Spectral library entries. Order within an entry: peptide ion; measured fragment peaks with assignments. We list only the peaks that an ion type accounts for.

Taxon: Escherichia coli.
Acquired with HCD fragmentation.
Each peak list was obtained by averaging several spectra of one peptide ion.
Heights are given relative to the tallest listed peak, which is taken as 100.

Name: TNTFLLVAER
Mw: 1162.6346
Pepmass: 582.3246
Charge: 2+
mz: [84.0449, 86.0970, 87.0560, 120.0810, 175.1192, 216.0980, 221.1283, 231.1136, 249.1232, 299.1346, 317.1483, 345.1568, 363.1666, 375.2014, 474.2682, 587.3499, 700.4355, 847.5035, 948.5471]
intensity: [10, 87, 13, 100, 30, 45, 10, 10, 10, 18, 10, 19, 8, 12, 23, 32, 30, 15, 10]
ion: ["immonium E-H2O", "immonium L/I", "immonium N", "immonium F", "y1", "b2", "TF-CO internal", "TF-H2O internal", "TF internal", "b3-H2O", "b3", "NTF-H2O internal", "NTF internal", "y3", "y4", "y5", "y6", "y7", "y8"]
Assignment confidence: 0.99

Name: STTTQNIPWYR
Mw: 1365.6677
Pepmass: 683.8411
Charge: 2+
mz: [101.0712, 136.0756, 161.0919, 171.0761, 175.1194, 189.0869, 211.1438, 230.1133, 272.1240, 338.1820, 373.1718, 524.2597, 604.2882, 621.3142, 734.3977, 848.4409, 976.4987, 1077.5485, 1178.5928]
intensity: [10, 15, 10, 12, 31, 11, 11, 63, 13, 7, 8, 7, 10, 100, 14, 28, 19, 14, 8]
ion: ["immonium Q", "immonium Y", "a2", "b2-H2O", "y1", "b2", "IP internal", "TQ internal", "b3-H2O", "y2", "b4-H2O", "y3", "y4-NH3", "y4", "y5", "y6", "y7", "y8", "y9"]
Assignment confidence: 0.99

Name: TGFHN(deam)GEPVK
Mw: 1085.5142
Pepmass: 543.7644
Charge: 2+
mz: [84.0449, 84.0813, 102.0552, 110.0715, 120.0809, 129.1023, 130.0863, 147.1127, 159.0764, 169.1334, 197.1284, 246.1808, 253.0927, 343.2338, 391.1954, 415.2083, 421.1788, 439.1569, 443.2029, 464.7295, 493.2406, 529.2982, 534.7582, 558.2303, 644.3250, 716.2989, 726.2821, 744.2942, 781.3831, 912.4188, 940.4144]
intensity: [10, 53, 9, 79, 59, 79, 62, 100, 14, 18, 13, 11, 9, 42, 48, 17, 24, 18, 19, 14, 14, 21, 10, 12, 42, 9, 9, 58, 19, 10, 14]
ion: ["immonium E-H2O", "immonium K-NH3", "immonium E", "immonium H", "immonium F", "y1-H2O", "y1-NH3", "y1", "b2", "PV-CO internal", "PV internal", "y2", "HN(deam) internal", "y3", "y7++", "a4", "b8++", "HN(deam)GE internal", "b4", "y8++", "y9++", "y5", "parent-H2O++", "b5", "y6", "a7", "b7-H2O", "b7", "y7", "a9", "b9"]
Assignment confidence: 0.99

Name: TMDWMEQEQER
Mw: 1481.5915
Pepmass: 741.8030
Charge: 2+
mz: [159.0920, 175.1192, 205.1004, 233.0954, 274.1201, 302.1137, 304.1625, 348.1224, 432.2191, 561.2641, 689.3217, 818.3639, 949.4037, 1135.4858, 1250.5109]
intensity: [35, 54, 100, 33, 23, 25, 15, 66, 18, 19, 39, 69, 69, 35, 63]
ion: ["immonium W", "y1", "a2", "b2", "DW-CO internal", "DW internal", "y2", "b3", "y3", "y4", "y5", "y6", "y7", "y8", "y9"]
Assignment confidence: 0.99

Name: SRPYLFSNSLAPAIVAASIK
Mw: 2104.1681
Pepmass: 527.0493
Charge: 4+
mz: [147.1138, 227.1164, 230.1140, 244.1406, 289.1164, 347.2319, 418.2689, 435.2800, 489.3069, 504.2590, 517.7598, 588.3756, 589.3587, 617.3448, 701.4617, 736.4193, 764.4135, 772.4992, 851.4444, 869.5526, 940.5976, 965.4898, 1052.5229, 1236.6447]
intensity: [16, 20, 15, 19, 20, 15, 28, 32, 74, 44, 22, 70, 40, 100, 27, 22, 54, 19, 26, 48, 15, 21, 15, 25]
ion: ["y1", "b2-NH3", "AAS internal", "b2", "SNS internal", "y3", "y4", "y9++", "y5", "b4", "b9-H2O++", "y6", "a5", "b5", "y7", "y15-NH3++", "b6", "y8", "b7", "y9", "y10", "b8", "b9", "b11"]
Assignment confidence: 0.99

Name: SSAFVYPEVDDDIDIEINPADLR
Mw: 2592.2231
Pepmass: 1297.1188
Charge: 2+
mz: [120.0810, 136.0761, 175.1196, 191.1184, 199.1089, 219.1133, 227.1033, 228.0979, 246.1086, 271.1766, 288.2028, 300.1580, 318.1838, 326.1717, 365.1829, 393.1764, 464.2545, 492.2496, 571.3220, 668.3357, 671.2615, 685.3658, 798.4515, 927.5023, 1040.5739, 1155.6117, 1268.6937, 1383.7299, 1498.7599, 1938.9313]
intensity: [39, 16, 24, 11, 10, 16, 23, 51, 42, 10, 100, 11, 10, 14, 29, 33, 10, 11, 19, 10, 11, 20, 12, 13, 36, 12, 20, 15, 16, 29]
ion: ["immonium F", "immonium Y", "y1", "AF-CO internal", "PE-CO internal", "AF internal", "PE internal", "b3-H2O", "b3", "y2-NH3", "y2", "ADL internal", "AFV internal", "PEV internal", "a4", "b4", "a5", "b5", "y5", "y6-NH3", "PEVDDD internal", "y6", "y7", "y8", "y9", "y10", "y11", "y12", "y13", "y17"]
Assignment confidence: 0.99